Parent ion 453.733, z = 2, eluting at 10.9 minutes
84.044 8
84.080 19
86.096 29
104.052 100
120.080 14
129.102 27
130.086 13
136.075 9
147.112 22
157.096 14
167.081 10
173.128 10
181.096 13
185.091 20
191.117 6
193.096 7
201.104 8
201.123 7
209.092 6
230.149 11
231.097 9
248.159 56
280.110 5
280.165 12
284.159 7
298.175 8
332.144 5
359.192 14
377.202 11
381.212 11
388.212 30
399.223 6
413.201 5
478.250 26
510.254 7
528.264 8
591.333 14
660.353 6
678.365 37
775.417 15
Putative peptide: MPSLTETK
Confidence: almost certain
Alternative assignments: none in contention
Calculated mass: 905.4528 Da | Intensity explained: 86% | Precursor neutral mass: 905.451 Da | Order taken from the database: none
Fragment assignments:
* 84.044 = immonium E-H2O
* 84.080 = immonium K-NH3
* 86.096 = immonium L/I
* 104.052 = immonium M
* 129.102 = y1-H2O
* 130.086 = y1-NH3
* 147.112 = y1
* 157.096 = int(PS-CO)
* 167.081 = int(PS-H2O)
* 173.128 = int(SL-CO)
* 185.091 = int(PS)
* 201.104 = a2
* 201.123 = int(SL)
* 230.149 = y2-H2O
* 231.097 = int(TE)
* 248.159 = y2
* 280.165 = int(PSL-H2O)
* 298.175 = int(PSL)
* 332.144 = int(TET)
* 359.192 = y3-H2O
* 377.202 = y3
* 388.212 = y7++
* 399.223 = int(PSLT)
* 478.250 = y4
* 528.264 = int(PSLTE)
* 591.333 = y5
* 660.353 = y6-H2O
* 678.365 = y6
* 775.417 = y7

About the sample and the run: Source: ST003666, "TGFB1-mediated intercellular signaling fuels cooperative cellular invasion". The sample was prepared from Homo sapiens. Experimental condition: material: conditioned medium; strain: follower subpopulation. The digest was prepared with trypsin. MS instrument: Thermo Orbitrap Fusion Lumos Tribrid | fragmentation: HCD.